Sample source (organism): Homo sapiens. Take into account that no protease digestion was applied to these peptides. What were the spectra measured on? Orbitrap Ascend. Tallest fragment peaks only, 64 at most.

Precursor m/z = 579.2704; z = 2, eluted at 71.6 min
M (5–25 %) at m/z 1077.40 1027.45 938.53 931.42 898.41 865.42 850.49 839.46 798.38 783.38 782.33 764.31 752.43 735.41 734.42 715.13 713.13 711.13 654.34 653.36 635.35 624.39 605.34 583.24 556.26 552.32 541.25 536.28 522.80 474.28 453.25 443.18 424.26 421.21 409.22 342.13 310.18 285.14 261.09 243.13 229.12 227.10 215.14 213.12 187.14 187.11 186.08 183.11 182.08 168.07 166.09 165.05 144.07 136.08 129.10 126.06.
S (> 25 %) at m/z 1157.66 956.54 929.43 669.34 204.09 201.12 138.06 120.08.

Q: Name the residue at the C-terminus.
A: F, that is, phenylalanine.

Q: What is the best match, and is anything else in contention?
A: EVMEIM(ox)SRF (prob. 0.99)

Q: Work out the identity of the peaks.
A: {"120.08": "immonium F", "166.09": "y1", "201.12": "a2", "229.12": "b2", "409.22": "y3", "556.26": "y4", "605.34": "y5-CH4SO", "669.34": "y5", "798.38": "y6", "865.42": "y7-CH4SO", "929.43": "y7"}

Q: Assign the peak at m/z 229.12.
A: At m/z 229.12 the ion is b2, which denotes the first 2 residues (EV), charge 1+.

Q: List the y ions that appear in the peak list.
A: y1, y3, y4, y5, y6 and y7.

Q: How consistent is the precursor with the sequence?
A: The theoretical value, m/z 579.2701, yields a relative error of +0.5 ppm.

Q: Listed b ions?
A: b2.